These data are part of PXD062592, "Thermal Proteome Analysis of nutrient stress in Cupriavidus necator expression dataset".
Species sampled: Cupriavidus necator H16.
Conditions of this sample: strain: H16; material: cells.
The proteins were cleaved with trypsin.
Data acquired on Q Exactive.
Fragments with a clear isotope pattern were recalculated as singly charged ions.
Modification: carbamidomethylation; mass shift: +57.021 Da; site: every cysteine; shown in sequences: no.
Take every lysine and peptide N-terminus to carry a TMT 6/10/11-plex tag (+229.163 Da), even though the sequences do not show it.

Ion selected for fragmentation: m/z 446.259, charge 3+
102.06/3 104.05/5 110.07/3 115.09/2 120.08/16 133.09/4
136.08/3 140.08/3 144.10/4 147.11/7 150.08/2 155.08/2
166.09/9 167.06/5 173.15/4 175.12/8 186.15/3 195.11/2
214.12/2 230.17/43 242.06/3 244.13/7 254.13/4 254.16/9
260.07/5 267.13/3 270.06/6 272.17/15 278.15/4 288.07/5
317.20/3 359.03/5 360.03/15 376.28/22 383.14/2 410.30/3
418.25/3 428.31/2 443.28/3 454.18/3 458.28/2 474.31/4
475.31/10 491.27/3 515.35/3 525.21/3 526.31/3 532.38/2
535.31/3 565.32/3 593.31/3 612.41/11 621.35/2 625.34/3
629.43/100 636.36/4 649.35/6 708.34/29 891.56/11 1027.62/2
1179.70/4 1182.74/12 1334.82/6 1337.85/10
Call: SEFDPRK - 95%
Elemental formula: C54[13C]8H99N13[15N]2O17 | Matched intensity: 49% | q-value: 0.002 | Stretches of unproven order: E2-F3
Peak annotations: 629.43 y(3) | 230.17 cleaved tag | 708.34 b(4) | 376.28 y(1) | 120.08 Imm-F | 612.41 y(3)-NH3 | 102.06 Imm-E | 317.20 b(1) | 593.31 b(3) | 418.25 a(2) | 515.35 y(2)-NH3 | 565.32 a(3) | 532.38 y(2)